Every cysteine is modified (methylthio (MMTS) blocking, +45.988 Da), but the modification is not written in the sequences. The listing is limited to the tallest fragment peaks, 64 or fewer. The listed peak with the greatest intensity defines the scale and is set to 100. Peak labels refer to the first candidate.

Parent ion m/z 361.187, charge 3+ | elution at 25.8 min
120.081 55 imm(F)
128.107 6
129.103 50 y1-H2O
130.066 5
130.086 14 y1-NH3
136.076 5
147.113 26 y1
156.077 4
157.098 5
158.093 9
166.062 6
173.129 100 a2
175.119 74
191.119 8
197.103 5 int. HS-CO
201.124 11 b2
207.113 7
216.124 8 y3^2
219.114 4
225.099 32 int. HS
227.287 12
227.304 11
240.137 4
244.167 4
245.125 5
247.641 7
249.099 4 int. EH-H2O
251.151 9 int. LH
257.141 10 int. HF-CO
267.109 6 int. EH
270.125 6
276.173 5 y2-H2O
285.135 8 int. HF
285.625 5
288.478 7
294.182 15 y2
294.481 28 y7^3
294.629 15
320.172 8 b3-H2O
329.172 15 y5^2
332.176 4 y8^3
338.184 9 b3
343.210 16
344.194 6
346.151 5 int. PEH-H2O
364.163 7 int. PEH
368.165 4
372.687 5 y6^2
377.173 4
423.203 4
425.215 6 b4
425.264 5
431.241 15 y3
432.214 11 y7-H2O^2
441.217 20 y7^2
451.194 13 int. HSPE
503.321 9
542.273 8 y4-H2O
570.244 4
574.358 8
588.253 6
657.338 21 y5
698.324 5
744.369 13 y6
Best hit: SLHSPEHFK
Certainty: 99%
Other possibilities: none in contention
Modifications: none | Elemental formula: C49H72N14O14 | Monoisotopic mass: 1080.5352 Da | Explained intensity: 66% | Bond coverage: 7 of 8 | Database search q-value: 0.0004 | Observed mass: 1080.539 Da | Stretches of unproven order: P5-E6

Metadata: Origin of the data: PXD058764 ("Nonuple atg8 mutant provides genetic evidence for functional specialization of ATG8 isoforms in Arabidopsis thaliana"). The sample originates from Arabidopsis thaliana. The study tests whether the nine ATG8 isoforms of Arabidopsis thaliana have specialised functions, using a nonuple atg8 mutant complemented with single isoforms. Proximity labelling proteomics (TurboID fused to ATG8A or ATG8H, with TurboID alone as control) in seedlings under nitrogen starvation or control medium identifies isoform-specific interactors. Experimental condition: strain: Col-0; material: seedlings, 7-day-old; extract: streptavidin pull-down of biotinylated proteins, on-bead trypsin digest. Proteolysis was carried out with trypsin. The peptide ions were fragmented by HCD; the mass spectrometer was Orbitrap Exploris 480.